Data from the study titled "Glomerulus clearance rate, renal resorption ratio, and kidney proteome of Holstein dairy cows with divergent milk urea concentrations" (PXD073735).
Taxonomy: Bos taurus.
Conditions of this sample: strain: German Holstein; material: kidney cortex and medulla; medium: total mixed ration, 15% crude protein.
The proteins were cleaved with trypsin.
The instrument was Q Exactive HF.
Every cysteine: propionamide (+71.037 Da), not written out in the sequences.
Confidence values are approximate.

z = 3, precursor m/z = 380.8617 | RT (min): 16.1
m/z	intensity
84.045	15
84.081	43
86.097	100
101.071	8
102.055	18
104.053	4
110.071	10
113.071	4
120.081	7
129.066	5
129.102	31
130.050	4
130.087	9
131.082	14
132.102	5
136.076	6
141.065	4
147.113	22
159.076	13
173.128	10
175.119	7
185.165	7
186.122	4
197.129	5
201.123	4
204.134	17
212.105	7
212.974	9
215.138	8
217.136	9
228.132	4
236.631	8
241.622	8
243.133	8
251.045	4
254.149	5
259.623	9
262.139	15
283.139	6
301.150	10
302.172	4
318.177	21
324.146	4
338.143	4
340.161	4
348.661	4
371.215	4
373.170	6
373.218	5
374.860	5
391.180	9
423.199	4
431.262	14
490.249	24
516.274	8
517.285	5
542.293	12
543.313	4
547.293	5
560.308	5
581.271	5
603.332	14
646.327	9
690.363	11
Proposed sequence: KFM(+15.99)GTELNGK
Reliability: 0.99
Modifications: oxidation on M3 | Molecular formula: C49H81N13O16S | Intensity explained: 52% | Protein: D-3-phosphoglycerate dehydrogenase (PHGDH, Q5EAD2) | Residues: 137-146 | Protein's organism: Bos taurus | Observed mass: 1139.563 Da | Residues whose order the peaks leave open: K1-M3, G4-T5
What each peak is: 84.05 [imm. E-H2O], 84.08 [imm. K-NH3], 86.10 [imm. L/I], 102.06 [imm. E], 104.05 [imm. M], 120.08 [imm. F], 129.10 [y1-H2O], 130.09 [y1-NH3], 147.11 [y1], 186.12 [y2-H2O], 204.13 [y2], 212.11 [b3 2+], 301.15 [y3-NH3], 318.18 [y3], 374.86 [precursor-H2O 3+], 423.20 [b3], 431.26 [y4], 542.29 [y5-H2O], 560.31 [y5], 581.27 [b5]